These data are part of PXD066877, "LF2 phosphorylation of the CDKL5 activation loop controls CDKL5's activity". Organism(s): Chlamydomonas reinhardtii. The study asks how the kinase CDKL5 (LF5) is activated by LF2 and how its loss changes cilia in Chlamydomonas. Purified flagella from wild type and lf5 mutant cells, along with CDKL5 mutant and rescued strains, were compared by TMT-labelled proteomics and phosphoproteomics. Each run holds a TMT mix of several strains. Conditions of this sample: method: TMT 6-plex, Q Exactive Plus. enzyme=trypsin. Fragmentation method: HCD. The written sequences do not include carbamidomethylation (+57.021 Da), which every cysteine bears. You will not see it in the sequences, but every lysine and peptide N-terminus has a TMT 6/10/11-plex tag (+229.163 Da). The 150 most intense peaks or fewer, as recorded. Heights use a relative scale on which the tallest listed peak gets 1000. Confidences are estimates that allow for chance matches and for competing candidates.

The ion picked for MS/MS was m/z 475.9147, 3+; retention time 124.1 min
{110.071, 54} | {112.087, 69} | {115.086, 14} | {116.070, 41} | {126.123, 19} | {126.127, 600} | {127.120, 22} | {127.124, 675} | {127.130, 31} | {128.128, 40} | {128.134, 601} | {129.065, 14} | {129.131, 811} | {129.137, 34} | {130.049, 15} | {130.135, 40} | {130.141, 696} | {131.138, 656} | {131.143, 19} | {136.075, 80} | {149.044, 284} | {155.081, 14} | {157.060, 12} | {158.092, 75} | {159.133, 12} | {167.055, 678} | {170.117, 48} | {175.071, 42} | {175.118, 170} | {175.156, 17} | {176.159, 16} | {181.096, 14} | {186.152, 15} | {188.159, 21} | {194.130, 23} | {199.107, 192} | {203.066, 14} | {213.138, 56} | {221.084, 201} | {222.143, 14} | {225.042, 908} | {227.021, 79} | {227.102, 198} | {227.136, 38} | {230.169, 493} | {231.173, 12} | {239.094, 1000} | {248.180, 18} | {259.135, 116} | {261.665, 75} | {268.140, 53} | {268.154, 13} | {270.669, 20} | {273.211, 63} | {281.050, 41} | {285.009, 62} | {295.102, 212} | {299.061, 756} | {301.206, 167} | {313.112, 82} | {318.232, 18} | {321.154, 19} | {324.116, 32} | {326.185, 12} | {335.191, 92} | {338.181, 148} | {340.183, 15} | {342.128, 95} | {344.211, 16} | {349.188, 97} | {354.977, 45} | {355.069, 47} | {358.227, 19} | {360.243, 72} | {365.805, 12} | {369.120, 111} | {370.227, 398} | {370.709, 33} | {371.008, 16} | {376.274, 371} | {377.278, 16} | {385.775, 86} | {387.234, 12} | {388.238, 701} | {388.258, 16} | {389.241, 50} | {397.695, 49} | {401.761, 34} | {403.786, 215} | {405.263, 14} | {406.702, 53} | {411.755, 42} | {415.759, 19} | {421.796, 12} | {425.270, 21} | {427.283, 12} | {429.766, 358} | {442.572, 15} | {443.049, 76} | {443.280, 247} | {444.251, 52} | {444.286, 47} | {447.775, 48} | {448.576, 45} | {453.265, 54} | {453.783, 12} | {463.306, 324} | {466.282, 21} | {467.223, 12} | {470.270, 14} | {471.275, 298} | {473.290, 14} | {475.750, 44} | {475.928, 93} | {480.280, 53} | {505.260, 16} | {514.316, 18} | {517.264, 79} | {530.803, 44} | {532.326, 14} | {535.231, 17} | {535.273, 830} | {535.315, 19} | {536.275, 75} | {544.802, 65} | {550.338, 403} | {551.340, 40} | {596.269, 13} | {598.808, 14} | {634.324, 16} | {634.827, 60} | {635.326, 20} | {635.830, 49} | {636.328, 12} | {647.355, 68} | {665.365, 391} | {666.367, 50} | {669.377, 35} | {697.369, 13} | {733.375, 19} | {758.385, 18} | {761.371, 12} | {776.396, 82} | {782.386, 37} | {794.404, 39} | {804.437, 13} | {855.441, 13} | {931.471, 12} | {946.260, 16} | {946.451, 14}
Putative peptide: ASM(+15.99)PEDSSK (prob. 0.99)
PTMs: oxidation on M3
Chemical formula: C53[13C]8H102N12[15N]2O22S
Precursor mass error: -0.0 ppm
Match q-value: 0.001
From protein: Dynein regulatory complex subunit 2 (DRC2, A8JB22)
Organism: Chlamydomonas reinhardtii
Precursor neutral mass: 1424.722 Da
Identified fragments: 376.274 = y1, 463.306 = y2, 550.338 = y3, 665.365 = y4, 794.404 = y5, 301.206 = b1, 388.238 = b2, 535.273 = b3, 761.371 = b5, 532.326 = y3-H2O, 647.355 = y4-H2O, 776.396 = y5-H2O, 370.227 = b2-H2O, 471.275 = b3-CH4SO, 517.264 = b3-H2O, 697.369 = b5-CH4SO, 273.211 = a1, 360.243 = a2, 733.375 = a5, 324.116 = int PED-H2O, 342.128 = int PED, 230.169 = tag ion, 126.123 = reporter, 126.127 = reporter, 127.120 = reporter, 127.124 = reporter, 127.130 = reporter, 128.128 = reporter, 128.134 = reporter, 129.131 = reporter, 129.137 = reporter, 130.135 = reporter, 130.141 = reporter, 131.138 = reporter, 131.143 = reporter, 231.173 = tag ion 13C, 377.278 = y1 13C, 389.241 = b2 13C, 536.275 = b3 13C, 551.340 = y3 13C, 666.367 = y4 13C